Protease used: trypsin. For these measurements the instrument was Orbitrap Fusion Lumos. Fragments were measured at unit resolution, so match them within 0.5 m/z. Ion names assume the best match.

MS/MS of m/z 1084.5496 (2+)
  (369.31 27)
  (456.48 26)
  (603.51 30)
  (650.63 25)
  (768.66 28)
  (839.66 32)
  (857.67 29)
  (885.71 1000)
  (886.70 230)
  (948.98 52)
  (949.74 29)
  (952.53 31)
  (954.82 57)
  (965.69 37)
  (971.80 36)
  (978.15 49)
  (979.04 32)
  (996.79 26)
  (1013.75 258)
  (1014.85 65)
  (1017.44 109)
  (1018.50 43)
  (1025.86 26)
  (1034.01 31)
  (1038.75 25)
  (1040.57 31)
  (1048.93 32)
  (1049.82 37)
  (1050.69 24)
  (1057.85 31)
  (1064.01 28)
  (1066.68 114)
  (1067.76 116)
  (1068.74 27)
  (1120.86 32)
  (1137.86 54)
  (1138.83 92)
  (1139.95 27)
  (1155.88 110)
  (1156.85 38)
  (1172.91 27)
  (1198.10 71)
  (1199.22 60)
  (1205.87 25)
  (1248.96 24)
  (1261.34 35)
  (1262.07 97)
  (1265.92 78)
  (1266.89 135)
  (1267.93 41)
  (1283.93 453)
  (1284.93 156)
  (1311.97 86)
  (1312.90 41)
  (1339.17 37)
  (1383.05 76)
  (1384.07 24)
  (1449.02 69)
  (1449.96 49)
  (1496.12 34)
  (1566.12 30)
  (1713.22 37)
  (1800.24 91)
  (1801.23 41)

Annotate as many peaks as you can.
y4 at 456.48; y5 at 603.51; y8 at 885.71; y9 at 1013.75; y12 at 1311.97; y13 at 1383.05; y14 at 1496.12; b8 at 857.67; b9 at 971.80; b11 at 1155.88; b12 at 1283.93; b15 at 1566.12; b16 at 1713.22; b17 at 1800.24; y9-NH3 at 996.79; b7-H2O at 768.66; b8-H2O at 839.66; b9-NH3 at 954.82; b11-H2O at 1137.86; b11-NH3 at 1138.83; b12-H2O at 1265.92; b12-NH3 at 1266.89; b10-H2O or y10-H2O at 1066.68; b10-NH3 or y10-NH3 at 1067.76; y8 isotope at 886.70; y9 isotope at 1014.85; b11-NH3 isotope at 1139.95; b11 isotope at 1156.85; b12-NH3 isotope at 1267.93; b12 isotope at 1284.93; y12 isotope at 1312.90; y13 isotope at 1384.07; b17 isotope at 1801.23

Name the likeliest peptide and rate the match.
1. SFAGYFLANLAQPGQFSPPR (prob. 99%)

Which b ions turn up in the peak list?
b8, b9, b11, b12, b15, b16 and b17.